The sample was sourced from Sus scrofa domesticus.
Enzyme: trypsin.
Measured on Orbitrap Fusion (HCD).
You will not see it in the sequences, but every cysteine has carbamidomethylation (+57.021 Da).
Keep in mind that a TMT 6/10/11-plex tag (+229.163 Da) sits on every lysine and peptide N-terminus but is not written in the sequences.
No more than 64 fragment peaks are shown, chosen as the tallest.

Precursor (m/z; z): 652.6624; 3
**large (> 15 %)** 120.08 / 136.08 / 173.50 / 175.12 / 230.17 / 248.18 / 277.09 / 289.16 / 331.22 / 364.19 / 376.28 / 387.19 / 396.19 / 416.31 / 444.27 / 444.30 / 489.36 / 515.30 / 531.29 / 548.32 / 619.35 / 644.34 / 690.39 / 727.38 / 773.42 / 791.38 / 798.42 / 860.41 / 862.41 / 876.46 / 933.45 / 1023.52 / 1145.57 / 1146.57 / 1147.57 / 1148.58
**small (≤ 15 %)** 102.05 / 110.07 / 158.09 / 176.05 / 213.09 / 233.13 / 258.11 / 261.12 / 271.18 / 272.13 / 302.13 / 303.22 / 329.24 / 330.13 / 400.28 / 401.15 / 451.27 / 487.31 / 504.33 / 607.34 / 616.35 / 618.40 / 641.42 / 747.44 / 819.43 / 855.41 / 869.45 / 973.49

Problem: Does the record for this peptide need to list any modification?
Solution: Modified: yes (oxidation on M5).

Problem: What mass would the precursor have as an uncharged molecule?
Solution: The neutral mass is 1954.965 Da, from (m/z − 1.00728) × 3.

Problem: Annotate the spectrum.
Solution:
y1 +R 175.12
y3 +YL 451.27
y4 +P 548.32
y5 +A 619.35
y6 +A 690.39
y7 +E 819.43
y8 +G 876.46
y9 +F 1023.52
b1 +V 329.24
b2 +D 444.27
b3 +A 515.30
b4 +E 644.34
b5 +M(ox) 791.38
b6 +A 862.41
b7 +A 933.45
y1-NH3 158.09
y2-NH3 271.18
y4-NH3 531.29
y11-NH3 1148.58
b5-CH4SO 727.38
b6-CH4SO 798.42
b7-CH4SO 869.45
a3 487.31
a4 616.35
int. PY-CO 233.13
int. GEA 258.11
int. PY 261.12
int. EM(ox) 277.09
E immonium 102.05
F immonium 120.08
Y immonium 136.08
intact tag 230.17

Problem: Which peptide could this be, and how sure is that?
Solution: VDAEM(ox)AAFGEAAPYLR 0.99

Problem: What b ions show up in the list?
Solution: b1, b2, b3, b4, b5, b6 and b7.

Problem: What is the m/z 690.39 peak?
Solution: Peak at m/z 690.39, assigned y6: the last 6 residues (AAPYLR), charge 1+.

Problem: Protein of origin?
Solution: Myosin-7 (MYH7, P79293), residues 2 to 17; number of other genes with the same peptide: 16.